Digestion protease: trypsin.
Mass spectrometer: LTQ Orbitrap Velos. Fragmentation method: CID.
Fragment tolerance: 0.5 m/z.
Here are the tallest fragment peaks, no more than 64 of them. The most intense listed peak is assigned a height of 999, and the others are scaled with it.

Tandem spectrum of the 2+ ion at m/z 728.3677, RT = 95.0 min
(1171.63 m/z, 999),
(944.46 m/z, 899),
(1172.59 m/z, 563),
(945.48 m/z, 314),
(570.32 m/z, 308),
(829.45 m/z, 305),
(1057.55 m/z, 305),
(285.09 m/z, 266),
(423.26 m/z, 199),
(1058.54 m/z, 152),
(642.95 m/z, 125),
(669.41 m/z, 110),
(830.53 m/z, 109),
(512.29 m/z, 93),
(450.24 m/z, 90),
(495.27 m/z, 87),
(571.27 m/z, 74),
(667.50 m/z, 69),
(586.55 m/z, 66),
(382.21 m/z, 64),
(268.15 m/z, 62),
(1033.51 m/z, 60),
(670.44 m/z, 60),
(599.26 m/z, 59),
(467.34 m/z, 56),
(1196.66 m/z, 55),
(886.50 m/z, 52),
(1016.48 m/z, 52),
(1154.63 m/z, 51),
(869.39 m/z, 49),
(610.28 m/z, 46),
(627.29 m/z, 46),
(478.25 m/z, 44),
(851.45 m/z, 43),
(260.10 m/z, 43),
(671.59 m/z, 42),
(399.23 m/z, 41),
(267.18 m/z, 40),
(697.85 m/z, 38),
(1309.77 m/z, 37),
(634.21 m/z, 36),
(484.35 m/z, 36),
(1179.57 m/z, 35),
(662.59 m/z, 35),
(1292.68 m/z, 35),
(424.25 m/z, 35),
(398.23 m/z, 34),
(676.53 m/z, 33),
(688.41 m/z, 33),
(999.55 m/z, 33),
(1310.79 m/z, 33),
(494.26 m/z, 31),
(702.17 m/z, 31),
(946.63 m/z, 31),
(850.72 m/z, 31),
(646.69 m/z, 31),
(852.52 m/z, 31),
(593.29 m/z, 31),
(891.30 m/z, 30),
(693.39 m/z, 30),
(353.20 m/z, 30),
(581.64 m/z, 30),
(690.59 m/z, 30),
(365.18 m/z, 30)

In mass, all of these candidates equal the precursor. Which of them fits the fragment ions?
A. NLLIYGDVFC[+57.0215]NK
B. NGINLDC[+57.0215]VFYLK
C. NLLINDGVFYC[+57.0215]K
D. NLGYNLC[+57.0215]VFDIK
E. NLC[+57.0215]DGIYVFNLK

The answer is NGINLDC[+57.0215]VFYLK, option B. Matched b and y ions: 3 for A, 19 for B, 2 for C, 7 for D and 4 for E.

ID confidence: secure, 99%
Peaks accounted for:
y2	260.10
b3-H2O	267.18
b3-NH3	268.15
b3	285.09
b4-NH3	382.21
b4	399.23
y3	423.26
y3 isotope	424.25
a5	484.35
b5-H2O	494.26
b5-NH3	495.27
b5	512.29
y4	570.32
y4 isotope	571.27
b6-NH3	610.28
b6	627.29
y10^2+	642.95
y5	669.41
y5 isotope	670.44
y6	829.45
y6 isotope	830.53
b8-NH3	869.39
b8	886.50
y7	944.46
y7 isotope	945.48
b9-NH3	1016.48
b9	1033.51
y8	1057.55
y8 isotope	1058.54
y9-NH3	1154.63
y9	1171.63
y9 isotope	1172.59
b10-NH3	1179.57
b10	1196.66
b11-NH3	1292.68
b11	1309.77
b11 isotope	1310.79